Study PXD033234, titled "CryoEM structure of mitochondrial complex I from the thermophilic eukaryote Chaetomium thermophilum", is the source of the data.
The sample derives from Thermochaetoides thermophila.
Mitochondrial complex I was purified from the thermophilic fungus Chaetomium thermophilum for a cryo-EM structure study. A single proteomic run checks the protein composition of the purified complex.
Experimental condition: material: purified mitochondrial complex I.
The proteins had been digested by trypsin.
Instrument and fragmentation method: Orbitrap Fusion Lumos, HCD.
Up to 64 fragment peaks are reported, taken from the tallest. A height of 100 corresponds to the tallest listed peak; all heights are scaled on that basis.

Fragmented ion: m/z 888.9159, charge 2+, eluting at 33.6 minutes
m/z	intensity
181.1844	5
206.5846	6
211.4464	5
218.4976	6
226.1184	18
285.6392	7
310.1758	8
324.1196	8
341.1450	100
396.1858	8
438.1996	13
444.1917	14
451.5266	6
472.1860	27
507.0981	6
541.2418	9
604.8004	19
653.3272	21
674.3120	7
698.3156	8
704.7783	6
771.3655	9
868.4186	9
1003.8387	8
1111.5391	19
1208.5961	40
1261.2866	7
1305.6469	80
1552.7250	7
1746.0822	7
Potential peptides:
- PQDMPPPGGYEAVQYK, probability 90%
Formula: C80H117N19O25S | Error: -0.9 ppm | Cleavages seen: 6 of 15 | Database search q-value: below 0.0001 | Protein's organism: Chaetomium thermophilum | Order not shown by the fragments: P1-Q2, P7-Q14, Y15-K16
What each peak is: {"b2": 226.1184, "y2": 310.1758, "b3-NH3": 324.1196, "b3": 341.1450, "a4": 444.1917, "b4": 472.1860, "y11++": 604.8004, "y12++": 653.3272, "y10": 1111.5391, "y11": 1208.5961, "y12": 1305.6469}